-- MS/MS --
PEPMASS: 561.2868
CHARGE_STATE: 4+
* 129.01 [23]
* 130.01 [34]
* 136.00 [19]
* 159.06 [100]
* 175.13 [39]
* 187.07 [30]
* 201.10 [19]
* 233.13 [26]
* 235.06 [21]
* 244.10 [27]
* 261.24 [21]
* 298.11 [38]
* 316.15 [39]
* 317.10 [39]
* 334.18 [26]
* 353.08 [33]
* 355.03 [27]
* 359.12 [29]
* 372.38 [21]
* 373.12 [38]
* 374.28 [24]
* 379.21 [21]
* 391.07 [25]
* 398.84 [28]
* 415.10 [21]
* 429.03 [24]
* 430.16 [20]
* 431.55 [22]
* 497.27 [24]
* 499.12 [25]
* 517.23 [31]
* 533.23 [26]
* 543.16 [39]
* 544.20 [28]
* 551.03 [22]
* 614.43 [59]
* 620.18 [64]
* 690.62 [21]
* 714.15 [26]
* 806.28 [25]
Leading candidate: unassigned
Measured neutral mass: 2241.118 Da

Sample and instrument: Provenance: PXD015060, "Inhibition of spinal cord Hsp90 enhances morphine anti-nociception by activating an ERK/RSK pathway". Organism of origin: Mus musculus. The sample: material: spinal cord lysate; extract: SDS-PAGE gel slice, in-gel trypsin digest. Instrument of acquisition: Orbitrap Fusion Lumos. MS2 resolution: low (0.5 m/z tolerance).